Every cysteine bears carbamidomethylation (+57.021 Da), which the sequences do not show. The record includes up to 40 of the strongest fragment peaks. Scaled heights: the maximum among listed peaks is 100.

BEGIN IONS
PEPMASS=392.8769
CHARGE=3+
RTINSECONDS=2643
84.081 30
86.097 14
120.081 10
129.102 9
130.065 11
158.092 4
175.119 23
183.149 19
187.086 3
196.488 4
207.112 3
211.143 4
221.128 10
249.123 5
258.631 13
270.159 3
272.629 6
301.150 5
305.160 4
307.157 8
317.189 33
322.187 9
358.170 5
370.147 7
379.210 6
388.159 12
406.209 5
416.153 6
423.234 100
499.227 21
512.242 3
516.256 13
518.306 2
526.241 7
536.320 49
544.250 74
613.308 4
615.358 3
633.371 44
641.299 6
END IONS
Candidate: KGDGWPITFR
ID confidence: 99%
Formula: C55H81N15O14; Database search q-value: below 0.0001; From protein: Uncharacterized protein (SMACR_01347, A0A8S8ZUU1); Species: Sordaria macrospora; Neutral mass: 1175.609 Da; Residues the ladder does not order: K1-D3
Assigned peaks:
  84.081 K-NH3 immonium
  86.097 L/I immonium
  120.081 F immonium
  158.092 y1-NH3
  175.119 y1
  183.149 int. PI-CO
  211.143 int. PI
  221.128 int. TF-CO
  249.123 int. TF
  272.629 b5++
  301.150 b3
  305.160 y2-NH3
  317.189 y5++
  322.187 y2
  358.170 b4
  406.209 y3-NH3
  416.153 int. GDGW
  423.234 y3
  516.256 a5
  518.306 y4-H2O
  526.241 b5-H2O
  536.320 y4
  544.250 b5
  613.308 a6
  615.358 y5-H2O
  633.371 y5
  641.299 b6

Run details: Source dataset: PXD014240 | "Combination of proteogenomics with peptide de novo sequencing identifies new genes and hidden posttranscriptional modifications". The material is from Sordaria macrospora. Experimental condition: strain: R19027 (wild type); genotype: wild type; genome: PRJNA391581; material: mycelium; time: 7 days; medium: BMM liquid medium; method: trypsin digestion, pH 8. Peptides were produced with trypsin as the protease.